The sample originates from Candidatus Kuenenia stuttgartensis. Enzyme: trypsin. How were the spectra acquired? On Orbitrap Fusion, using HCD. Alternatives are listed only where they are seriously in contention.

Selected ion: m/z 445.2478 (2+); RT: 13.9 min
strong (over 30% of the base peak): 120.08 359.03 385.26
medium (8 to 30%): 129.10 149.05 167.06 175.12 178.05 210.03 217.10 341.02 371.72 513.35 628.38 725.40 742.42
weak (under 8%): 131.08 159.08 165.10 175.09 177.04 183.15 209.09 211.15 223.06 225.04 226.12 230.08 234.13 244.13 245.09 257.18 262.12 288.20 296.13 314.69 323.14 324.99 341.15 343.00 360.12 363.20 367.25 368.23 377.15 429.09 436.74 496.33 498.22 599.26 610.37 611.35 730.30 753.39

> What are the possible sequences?
1. FNDKPIR | 0.99

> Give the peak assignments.
imm. F (120.08), y3+ (385.26), y4+ (513.35), y5+ (628.38), y6+ (742.42), y6++ (371.72), y1+ (175.12), y6-NH3+ (725.40), y6-NH3++ (363.20), b2+ (262.12), y3-NH3+ (368.23), b2-NH3+ (245.09), y5++ (314.69), internal DK (244.13), b3+ (377.15), p-NH3++ (436.74), a2+ (234.13), y4++ (257.18), y4-NH3+ (496.33), y2+ (288.20), internal ND (230.08), internal PI-CO (183.15), y5-NH3+ (611.35), y3-H2O+ (367.25), b3-NH3+ (360.12), internal PI (211.15), y5-H2O+ (610.37)

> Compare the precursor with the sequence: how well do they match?
The error is -0.8 ppm, given a calculated m/z of 445.2482.

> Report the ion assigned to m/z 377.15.
The peak at m/z 377.15 comes from b3+, that is, the first 3 residues (FND), charge 1+.